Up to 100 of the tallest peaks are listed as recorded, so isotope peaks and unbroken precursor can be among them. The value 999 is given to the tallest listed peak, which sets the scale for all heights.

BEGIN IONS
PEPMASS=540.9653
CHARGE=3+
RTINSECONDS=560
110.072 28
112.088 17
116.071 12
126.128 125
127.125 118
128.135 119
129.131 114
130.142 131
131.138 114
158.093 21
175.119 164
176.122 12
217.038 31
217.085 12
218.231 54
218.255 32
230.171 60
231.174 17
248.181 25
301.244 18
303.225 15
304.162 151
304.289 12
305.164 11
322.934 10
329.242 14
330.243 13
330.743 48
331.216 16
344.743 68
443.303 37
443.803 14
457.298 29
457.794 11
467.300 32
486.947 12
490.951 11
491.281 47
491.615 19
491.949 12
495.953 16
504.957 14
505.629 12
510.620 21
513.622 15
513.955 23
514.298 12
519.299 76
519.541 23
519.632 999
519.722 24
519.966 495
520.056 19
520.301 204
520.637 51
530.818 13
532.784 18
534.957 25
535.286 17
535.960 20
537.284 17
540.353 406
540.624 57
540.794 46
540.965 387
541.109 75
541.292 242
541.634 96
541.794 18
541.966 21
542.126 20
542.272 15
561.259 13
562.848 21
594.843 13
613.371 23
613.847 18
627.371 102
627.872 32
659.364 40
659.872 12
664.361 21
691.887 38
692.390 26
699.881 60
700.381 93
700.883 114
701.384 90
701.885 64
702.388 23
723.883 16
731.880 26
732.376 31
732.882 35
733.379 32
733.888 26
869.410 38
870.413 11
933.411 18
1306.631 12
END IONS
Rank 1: [+229.1629]-TK[+229.1629]PQM[+15.9949]QEER (99%)
PTMs: a TMT 6/10/11-plex tag on the N-terminus, a TMT 6/10/11-plex tag on K2 and oxidation on M5 | Elemental formula: C62[13C]8H119N17[15N]2O22S | Error: +2.1 ppm | Cleavages seen: 7 of 8 | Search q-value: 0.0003 | Observed mass: 1619.874 Da | Residues the ladder does not order: P3-Q4
Labelled peaks:
y1 +R	175.119
y2 +E	304.162
y4 +QE	561.259
y7 +PQM[+15.9949]	933.411
b1 +[+229.1629]-T	331.216
b2 2+ +K[+229.1629]	344.743
b4 2+ +PQ	457.298
b5 2+ +M[+15.9949]	530.818
b6 2+ +Q	594.843
b7 2+ +E	659.364
b8 2+ +E	723.883
y1-NH3	158.093
y7-CH4SO	869.410
a1	303.225
precursor-CH4SO 3+	519.632
precursor-H2O 3+	534.957
precursor 3+	540.965
Imm-R-NH3	112.088
whole tag	230.171
tag reporter	126.128
tag reporter	127.125
tag reporter	128.135
tag reporter	129.131
tag reporter	130.142
tag reporter	131.138
y1 isotope	176.122
whole tag isotope	231.174
y2 isotope	305.164
precursor-CH4SO 3+ isotope	519.966
precursor-CH4SO 3+ 2nd isotope	520.301
precursor-CH4SO 3+ 3rd isotope	520.637
b7 2+ isotope	659.872
y7-CH4SO isotope	870.413

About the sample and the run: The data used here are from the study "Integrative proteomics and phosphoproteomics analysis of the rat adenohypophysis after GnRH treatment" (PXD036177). Sample from Rattus norvegicus. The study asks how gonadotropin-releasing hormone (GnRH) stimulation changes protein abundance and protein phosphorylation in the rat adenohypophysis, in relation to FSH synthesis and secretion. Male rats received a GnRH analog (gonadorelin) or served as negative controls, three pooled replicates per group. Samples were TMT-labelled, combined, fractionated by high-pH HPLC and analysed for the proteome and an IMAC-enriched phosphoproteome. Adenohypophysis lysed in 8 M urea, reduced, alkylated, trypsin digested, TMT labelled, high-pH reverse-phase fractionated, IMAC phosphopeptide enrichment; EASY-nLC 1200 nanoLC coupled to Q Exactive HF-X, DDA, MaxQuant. Experimental condition: material: adenohypophysis; multiplexed conditions: negative control and GnRH (gonadorelin) treated. The digesting enzyme was trypsin. Fragmentation technique: HCD.